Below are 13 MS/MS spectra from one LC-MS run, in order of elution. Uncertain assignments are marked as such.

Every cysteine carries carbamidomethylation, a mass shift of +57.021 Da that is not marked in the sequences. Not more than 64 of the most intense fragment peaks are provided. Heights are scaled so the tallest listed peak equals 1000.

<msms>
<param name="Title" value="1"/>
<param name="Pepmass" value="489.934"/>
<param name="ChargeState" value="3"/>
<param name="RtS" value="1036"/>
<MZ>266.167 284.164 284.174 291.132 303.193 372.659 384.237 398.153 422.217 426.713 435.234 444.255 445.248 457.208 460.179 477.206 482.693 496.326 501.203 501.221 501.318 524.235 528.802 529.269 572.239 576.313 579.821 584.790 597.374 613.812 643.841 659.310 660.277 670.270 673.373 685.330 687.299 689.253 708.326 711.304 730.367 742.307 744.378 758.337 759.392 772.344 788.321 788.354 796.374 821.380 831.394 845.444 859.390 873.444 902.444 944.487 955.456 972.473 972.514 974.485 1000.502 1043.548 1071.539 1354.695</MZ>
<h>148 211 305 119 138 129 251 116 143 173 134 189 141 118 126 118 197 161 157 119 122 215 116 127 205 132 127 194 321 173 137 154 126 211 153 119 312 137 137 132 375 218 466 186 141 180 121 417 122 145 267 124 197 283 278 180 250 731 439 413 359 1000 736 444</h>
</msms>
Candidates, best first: {"IANDRDSVTLVHK": "very high"}
Calculated monoisotopic mass: 1466.7841 Da
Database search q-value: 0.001
Protein: Isocitrate dehydrogenase [NADP] (icd, P08200)
Measured neutral mass: 1466.780 Da
Assignments: 284.174: y2; 496.326: y4; 576.313: y10-H2O++; 597.374: y5; 685.330: b6; 772.344: b7; 944.487: a9; 955.456: b9-NH3; 972.473: b9; 1354.695: y12

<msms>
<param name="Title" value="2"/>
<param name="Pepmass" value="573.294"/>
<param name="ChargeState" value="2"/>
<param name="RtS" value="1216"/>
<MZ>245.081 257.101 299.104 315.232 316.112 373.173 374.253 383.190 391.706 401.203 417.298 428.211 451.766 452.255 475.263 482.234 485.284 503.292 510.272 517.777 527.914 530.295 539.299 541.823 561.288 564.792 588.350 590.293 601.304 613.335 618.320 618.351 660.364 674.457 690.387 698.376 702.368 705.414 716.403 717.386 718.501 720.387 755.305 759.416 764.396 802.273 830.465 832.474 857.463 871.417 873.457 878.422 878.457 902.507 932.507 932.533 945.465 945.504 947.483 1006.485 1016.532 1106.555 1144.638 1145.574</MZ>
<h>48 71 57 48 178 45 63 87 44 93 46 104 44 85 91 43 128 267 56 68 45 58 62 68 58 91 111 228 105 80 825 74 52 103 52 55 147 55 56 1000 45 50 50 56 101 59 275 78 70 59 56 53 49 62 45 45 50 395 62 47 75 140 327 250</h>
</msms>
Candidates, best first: {"EADLVDEAKR": "very high"}
Calculated monoisotopic mass: 1144.5724 Da
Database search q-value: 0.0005
Protein: Phosphoglycerate kinase (pgk, Q8XD03)
Measured neutral mass: 1144.573 Da
Assignments: 316.112: b3; 374.253: y3; 485.284: y4-H2O; 503.292: y4; 618.320: y5; 717.386: y6; 830.465: y7; 945.504: y8; 1016.532: y9; 1145.574: precursor

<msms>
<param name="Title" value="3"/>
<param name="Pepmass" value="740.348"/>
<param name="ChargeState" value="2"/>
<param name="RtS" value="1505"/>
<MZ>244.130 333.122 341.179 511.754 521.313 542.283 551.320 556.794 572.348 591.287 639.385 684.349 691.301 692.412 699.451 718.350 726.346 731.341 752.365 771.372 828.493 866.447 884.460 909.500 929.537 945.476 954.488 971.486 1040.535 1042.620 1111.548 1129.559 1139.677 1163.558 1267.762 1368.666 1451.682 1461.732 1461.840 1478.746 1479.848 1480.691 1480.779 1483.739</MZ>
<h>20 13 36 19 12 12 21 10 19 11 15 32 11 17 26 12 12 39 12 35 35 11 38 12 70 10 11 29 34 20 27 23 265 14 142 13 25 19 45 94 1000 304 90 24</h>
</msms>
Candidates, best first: {"IHGVNYSISSACAT": "high"}
Calculated monoisotopic mass: 1478.6824 Da
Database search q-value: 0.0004
Protein: 3-oxoacyl-[acyl-carrier-protein] synthase 1 (fabB, P0A953)
Measured neutral mass: 1478.681 Da
Assignments: 333.122: y3-H2O; 684.349: b6; 691.301: y7-H2O; 731.341: precursor-H2O++; 771.372: b7; 866.447: b8-H2O; 884.460: b8; 971.486: b9; 1040.535: b10-H2O; 1111.548: b11-H2O; 1129.559: b11

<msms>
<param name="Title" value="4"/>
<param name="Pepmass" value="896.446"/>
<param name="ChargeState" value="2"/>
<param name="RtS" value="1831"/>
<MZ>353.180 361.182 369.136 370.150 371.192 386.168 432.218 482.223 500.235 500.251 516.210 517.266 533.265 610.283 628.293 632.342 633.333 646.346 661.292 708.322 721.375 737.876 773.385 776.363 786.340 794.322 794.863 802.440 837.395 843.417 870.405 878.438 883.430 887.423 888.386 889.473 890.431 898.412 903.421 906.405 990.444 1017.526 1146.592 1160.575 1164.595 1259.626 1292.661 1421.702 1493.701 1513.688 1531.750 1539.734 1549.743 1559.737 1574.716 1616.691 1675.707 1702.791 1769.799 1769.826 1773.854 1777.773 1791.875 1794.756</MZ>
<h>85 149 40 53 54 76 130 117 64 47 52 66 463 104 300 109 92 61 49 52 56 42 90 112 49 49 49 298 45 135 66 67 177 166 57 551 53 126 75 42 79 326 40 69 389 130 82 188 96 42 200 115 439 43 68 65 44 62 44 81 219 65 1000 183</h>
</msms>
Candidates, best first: {"EIQEQFQSGLVTAGER": "very high"}
Calculated monoisotopic mass: 1790.8799 Da
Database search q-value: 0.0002
Protein: DNA-directed RNA polymerase subunit beta' (rpoC, P0A8T8)
Measured neutral mass: 1790.877 Da
Assignments: 353.180: b3-H2O; 361.182: y3; 371.192: b3; 386.168: QEQ internal; 432.218: y4; 482.223: b4-H2O; 500.235: b4; 533.265: y5; 610.283: b5-H2O; 628.293: b5; 632.342: y6; 802.440: y8; 889.473: y9; 903.421: b7; 990.444: b8; 1017.526: y10; 1146.592: y11-H2O; 1164.595: y11; 1259.626: b11; 1292.661: y12; 1421.702: y13; 1531.750: y14-H2O; 1549.743: y14; 1791.875: precursor

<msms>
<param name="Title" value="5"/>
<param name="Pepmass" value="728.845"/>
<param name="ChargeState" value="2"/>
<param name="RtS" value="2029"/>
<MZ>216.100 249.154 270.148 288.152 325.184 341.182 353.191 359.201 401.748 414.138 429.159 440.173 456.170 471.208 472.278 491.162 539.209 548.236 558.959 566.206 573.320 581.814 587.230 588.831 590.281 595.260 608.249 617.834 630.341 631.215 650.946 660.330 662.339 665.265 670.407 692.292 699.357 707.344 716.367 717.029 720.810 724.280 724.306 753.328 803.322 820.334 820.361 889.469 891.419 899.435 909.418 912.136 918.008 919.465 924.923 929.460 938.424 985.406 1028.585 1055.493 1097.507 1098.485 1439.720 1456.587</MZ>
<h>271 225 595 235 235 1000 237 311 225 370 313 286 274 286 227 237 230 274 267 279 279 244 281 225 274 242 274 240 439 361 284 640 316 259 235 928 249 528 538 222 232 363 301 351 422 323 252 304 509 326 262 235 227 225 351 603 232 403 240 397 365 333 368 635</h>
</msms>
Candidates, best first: {"SVTALTGSTEESQF": "moderate"}
Measured neutral mass: 1455.675 Da
Assignments: 288.152: b3; 341.182: b4-H2O; 472.278: b5; 573.320: b6; 630.341: b7; 699.357: b8-H2O; 929.460: b10-H2O; 985.406: y9; 1098.485: y10

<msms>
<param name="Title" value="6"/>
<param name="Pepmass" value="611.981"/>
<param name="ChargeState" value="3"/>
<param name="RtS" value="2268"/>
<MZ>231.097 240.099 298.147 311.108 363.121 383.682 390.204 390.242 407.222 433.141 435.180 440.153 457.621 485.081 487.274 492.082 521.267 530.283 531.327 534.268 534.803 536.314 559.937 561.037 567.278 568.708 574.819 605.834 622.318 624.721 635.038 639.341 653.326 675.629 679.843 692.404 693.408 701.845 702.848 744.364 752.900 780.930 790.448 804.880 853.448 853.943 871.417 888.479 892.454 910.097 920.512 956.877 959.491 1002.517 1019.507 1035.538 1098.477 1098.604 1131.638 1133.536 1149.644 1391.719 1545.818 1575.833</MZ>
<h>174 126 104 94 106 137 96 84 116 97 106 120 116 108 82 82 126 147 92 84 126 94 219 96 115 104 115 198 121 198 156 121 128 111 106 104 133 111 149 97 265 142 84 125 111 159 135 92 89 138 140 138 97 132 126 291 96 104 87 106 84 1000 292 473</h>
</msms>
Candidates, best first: {"EEALNELDLDREFLK": "very high"}
Calculated monoisotopic mass: 1832.9156 Da
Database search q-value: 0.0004
Protein: Glutamine synthetase (glnA, P0A9C7)
Measured neutral mass: 1832.921 Da
Assignments: 231.097: a2; 390.204: EFL internal; 390.242: y3-NH3; 536.314: y4; 574.819: y9++; 639.341: y10++; 692.404: y5; 752.900: y12++; 920.512: y7; 1035.538: y8; 1391.719: y11; 1575.833: y13

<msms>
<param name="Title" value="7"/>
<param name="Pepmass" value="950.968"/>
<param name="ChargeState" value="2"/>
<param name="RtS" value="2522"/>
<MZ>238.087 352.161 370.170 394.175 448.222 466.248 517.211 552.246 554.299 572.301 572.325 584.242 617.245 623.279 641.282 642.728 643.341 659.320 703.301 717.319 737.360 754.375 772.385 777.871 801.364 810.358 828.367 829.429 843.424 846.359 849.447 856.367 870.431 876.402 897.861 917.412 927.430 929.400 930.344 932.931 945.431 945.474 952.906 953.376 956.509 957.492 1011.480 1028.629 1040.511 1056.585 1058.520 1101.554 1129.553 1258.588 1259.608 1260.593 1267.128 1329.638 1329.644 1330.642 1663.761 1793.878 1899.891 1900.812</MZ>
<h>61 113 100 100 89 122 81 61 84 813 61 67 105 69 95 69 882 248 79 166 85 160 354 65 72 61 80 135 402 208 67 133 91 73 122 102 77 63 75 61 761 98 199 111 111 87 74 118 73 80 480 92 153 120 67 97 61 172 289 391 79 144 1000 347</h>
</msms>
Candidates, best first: {"EVLDTCQVIAEAPQGSIA": "high"}
Calculated monoisotopic mass: 1899.9248 Da
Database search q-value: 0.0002
Protein: Phosphoenolpyruvate carboxylase (ppc, Q8X743)
Measured neutral mass: 1899.921 Da
Assignments: 370.170: PQGS internal; 554.299: y6-H2O; 572.301: y6; 643.341: y7; 754.375: y8-H2O; 772.385: y8; 828.367: b7-H2O; 843.424: y9; 846.359: b7; 927.430: b8-H2O; 945.431: b8; 956.509: y10; 1040.511: b9-H2O; 1058.520: b9; 1129.553: b10; 1258.588: b11; 1329.638: b12; 1793.878: b17-H2O

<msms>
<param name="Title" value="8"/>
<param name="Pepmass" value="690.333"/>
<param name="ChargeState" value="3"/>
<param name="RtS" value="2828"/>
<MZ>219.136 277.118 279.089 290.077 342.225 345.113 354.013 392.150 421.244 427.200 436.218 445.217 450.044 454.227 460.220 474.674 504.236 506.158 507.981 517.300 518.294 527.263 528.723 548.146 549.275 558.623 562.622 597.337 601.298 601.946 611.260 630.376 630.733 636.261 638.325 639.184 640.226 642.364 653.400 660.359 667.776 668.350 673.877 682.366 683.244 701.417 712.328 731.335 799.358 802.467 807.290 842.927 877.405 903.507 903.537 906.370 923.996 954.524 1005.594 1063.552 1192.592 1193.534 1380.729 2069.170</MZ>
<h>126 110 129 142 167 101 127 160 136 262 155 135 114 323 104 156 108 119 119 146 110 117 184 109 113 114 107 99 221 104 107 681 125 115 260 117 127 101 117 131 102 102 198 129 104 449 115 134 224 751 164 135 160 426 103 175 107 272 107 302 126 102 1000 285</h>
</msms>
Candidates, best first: {"EFPAVADFECTTALVEAAK": "very high"}
Calculated monoisotopic mass: 2067.9823 Da
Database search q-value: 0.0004
Protein: Uridine phosphorylase (udp, P12758)
Measured neutral mass: 2067.977 Da
Assignments: 277.118: b2; 427.200: b4-H2O; 445.217: b4; 454.227: PAVAD internal; 517.300: y5; 601.298: PAVADF internal; 630.376: y6; 701.417: y7; 712.328: b7-H2O; 802.467: y8; 877.405: b8; 903.507: y9; 1063.552: y10; 1192.592: y11

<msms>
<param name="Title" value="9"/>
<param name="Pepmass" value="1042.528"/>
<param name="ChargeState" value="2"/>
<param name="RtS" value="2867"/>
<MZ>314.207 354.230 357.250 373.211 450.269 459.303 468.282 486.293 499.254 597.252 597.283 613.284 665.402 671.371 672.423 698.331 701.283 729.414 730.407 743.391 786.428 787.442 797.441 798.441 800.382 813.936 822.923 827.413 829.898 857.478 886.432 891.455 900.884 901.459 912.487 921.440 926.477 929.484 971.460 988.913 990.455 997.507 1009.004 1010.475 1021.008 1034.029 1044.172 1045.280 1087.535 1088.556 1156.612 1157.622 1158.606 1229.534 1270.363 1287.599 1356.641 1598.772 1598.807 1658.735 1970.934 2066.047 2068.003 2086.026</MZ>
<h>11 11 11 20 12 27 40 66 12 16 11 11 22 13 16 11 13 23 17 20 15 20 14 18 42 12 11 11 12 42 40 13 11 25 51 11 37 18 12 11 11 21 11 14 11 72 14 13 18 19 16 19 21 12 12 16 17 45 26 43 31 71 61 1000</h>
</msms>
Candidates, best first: {"LSLATPVDEAWDGPLSLN(+0.98)GK": "moderate"}
Measured neutral mass: 2083.041 Da
Assignments: 314.207: b3; 468.282: b5-H2O; 486.293: b5; 729.414: y7; 786.428: y8; 797.441: b8; 901.459: y9; 926.477: b9; 997.507: b10; 1034.029: precursor-NH3++; 1087.535: y10; 1287.599: y12; 1598.772: y15; 1970.934: y19

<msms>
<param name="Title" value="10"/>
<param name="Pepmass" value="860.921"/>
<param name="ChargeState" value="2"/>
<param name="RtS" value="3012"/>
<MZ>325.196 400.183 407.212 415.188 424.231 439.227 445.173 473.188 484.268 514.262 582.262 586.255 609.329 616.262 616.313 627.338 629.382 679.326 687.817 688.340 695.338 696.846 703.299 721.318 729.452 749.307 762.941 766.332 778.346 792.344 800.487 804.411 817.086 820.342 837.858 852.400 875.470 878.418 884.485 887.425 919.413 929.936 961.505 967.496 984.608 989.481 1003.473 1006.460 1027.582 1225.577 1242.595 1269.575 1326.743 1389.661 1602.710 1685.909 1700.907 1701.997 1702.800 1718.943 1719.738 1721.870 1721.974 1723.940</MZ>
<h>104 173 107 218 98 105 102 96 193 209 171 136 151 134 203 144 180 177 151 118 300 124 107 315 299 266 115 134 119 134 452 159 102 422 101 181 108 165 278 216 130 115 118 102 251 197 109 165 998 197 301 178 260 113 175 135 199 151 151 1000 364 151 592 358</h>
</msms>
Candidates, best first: {"NTQAVLDGSLDQFIEA": "moderate"}
Measured neutral mass: 1719.827 Da
Assignments: 415.188: b4; 514.262: b5; 609.329: b6-H2O; 627.338: b6; 852.400: precursor-NH3++; 1225.577: b12-NH3; 1242.595: b12; 1389.661: b13

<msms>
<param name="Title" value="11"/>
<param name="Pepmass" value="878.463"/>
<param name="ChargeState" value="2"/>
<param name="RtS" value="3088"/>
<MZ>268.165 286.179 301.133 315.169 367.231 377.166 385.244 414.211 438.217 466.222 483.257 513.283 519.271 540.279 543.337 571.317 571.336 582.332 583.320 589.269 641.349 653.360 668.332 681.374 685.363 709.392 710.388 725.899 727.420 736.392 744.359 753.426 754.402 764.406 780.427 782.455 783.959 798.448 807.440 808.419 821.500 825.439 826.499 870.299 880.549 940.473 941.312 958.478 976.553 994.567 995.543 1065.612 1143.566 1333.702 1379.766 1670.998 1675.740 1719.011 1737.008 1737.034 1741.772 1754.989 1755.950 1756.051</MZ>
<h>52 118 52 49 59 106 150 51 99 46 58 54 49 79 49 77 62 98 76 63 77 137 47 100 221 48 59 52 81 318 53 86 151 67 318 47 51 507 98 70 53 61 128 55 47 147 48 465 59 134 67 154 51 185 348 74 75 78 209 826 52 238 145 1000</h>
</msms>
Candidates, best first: {"LATVWNIPVATNVATAD": "very high"}
Calculated monoisotopic mass: 1754.9203 Da
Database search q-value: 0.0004
Protein: Methylglyoxal synthase (mgsA, P0A732)
Measured neutral mass: 1754.911 Da
Assignments: 268.165: b3-H2O; 286.179: b3; 367.231: b4-H2O; 377.166: y4; 385.244: b4; 414.211: WNI internal; 483.257: PVATN internal; 513.283: VWNI internal; 571.317: b5; 668.332: b6-NH3; 685.363: b6; 744.359: y8-H2O; 780.427: b7-H2O; 798.448: b7; 940.473: y10-H2O; 958.478: y10; 976.553: b9-H2O; 994.567: b9; 1065.612: b10; 1379.766: b13

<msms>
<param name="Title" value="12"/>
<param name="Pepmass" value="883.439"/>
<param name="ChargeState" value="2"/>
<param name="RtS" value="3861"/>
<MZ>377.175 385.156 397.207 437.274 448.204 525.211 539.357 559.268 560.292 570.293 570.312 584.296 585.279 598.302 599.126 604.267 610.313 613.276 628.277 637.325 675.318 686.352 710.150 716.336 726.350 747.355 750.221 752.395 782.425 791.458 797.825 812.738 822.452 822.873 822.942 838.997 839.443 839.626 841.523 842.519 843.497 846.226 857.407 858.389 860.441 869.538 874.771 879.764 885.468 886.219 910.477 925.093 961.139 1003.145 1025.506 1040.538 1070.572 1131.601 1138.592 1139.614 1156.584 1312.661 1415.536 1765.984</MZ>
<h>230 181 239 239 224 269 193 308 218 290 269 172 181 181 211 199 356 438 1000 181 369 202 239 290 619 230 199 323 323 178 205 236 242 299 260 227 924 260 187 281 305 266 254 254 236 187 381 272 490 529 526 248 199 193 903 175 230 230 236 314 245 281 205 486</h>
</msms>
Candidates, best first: {"GAPNCLLLADLPFMAY": "high"}
Calculated monoisotopic mass: 1764.8579 Da
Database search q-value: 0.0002
Protein: 3-methyl-2-oxobutanoate hydroxymethyltransferase (panB, Q8X929)
Measured neutral mass: 1764.863 Da
Assignments: 397.207: ADLP internal; 585.279: a6; 598.302: PNCLL internal; 613.276: b6; 628.277: y5; 726.350: b7; 839.443: b8; 910.477: b9; 1025.506: b10; 1138.592: b11

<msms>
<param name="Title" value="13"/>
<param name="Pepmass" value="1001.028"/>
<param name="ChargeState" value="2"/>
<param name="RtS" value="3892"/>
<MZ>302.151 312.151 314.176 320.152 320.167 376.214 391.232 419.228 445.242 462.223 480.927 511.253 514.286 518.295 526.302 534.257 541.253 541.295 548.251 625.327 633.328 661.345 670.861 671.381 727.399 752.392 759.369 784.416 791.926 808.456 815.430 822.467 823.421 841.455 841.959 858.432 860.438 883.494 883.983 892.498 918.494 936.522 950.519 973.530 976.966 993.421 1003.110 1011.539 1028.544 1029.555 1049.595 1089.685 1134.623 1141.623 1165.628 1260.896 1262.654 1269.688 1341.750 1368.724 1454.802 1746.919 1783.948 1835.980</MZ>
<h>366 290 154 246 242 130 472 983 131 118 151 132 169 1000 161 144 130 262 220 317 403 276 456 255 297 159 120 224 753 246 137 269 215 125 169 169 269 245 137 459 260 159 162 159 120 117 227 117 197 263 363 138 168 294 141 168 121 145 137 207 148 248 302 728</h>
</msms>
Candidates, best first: {"ATFVVDPQGIIQAIEVTAE": "very high"}
Calculated monoisotopic mass: 2000.0466 Da
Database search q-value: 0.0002
Protein: Alkyl hydroperoxide reductase C (ahpC, P0AE10)
Measured neutral mass: 2000.041 Da
Assignments: 302.151: b3-H2O; 391.232: a4; 419.228: b4; 518.295: b5; 548.251: y5; 633.328: b6; 661.345: y6; 858.432: b8; 860.438: y8; 973.530: y9; 1028.544: b10; 1141.623: b11; 1269.688: b12; 1368.724: y13; 1835.980: b18-H2O

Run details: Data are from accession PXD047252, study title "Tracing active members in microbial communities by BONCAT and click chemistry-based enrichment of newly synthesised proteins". The study's record names Saccharomyces cerevisiae and Escherichia coli str. K-12 substr. W3110. Experimental condition: extract: newly synthesised protein eluate (amino acid-blocked streptavidin beads). The proteins underwent trypsin digestion. Instrument of acquisition: Bruker Daltonics timsTOF series.